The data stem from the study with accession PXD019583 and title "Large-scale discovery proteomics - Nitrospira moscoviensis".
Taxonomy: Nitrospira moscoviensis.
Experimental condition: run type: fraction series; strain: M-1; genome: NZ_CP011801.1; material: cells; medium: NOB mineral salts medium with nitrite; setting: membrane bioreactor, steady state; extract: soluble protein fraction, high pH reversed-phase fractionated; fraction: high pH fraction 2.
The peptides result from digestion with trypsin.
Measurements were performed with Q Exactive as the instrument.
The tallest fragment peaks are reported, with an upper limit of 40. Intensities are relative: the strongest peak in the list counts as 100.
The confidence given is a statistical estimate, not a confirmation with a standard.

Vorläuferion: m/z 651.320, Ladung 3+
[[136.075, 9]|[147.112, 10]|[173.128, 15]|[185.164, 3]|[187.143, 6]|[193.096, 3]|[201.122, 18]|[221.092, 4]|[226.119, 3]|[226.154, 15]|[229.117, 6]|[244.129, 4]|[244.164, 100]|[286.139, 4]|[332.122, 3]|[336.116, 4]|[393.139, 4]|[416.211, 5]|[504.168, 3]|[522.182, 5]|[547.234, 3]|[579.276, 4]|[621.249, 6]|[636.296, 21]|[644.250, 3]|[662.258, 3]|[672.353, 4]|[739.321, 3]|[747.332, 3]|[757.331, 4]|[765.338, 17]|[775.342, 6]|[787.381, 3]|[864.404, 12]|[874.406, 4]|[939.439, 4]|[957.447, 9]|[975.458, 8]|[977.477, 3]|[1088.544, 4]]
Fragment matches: immonium Y 136.075, y1 147.112, a2 173.128, internal GY-CO 193.096, b2 201.122, internal GY 221.092, y2-H2O 226.154, internal ID 229.117, internal DK 244.129, y2 244.164, internal VEG 286.139, internal YGD 336.116, internal GYGD 393.139, y4 416.211, y5 579.276, y6 636.296, b6 672.353, y7-H2O 747.332, y7 765.338, b7 787.381, y8 864.404, b8 874.406, b9-H2O 957.447, b9 975.458, b10 1088.544
Likeliest peptide: VTIDKDN[Deamidated]STIVEGYGDPK (0.98)
Modifications: deamidation on N7 | Calculated monoisotopic mass: 1950.9422 Da | Bonds covered: 12 of 17 | Source protein: Chaperonin GroEL (groEL, A0A0K2G9S5) | Residues: 322-339 | Protein's organism: Nitrospira moscoviensis | Neutral mass: 1950.938 Da | Residues whose order the peaks leave open: V1-T2, I3-D6, G15-D16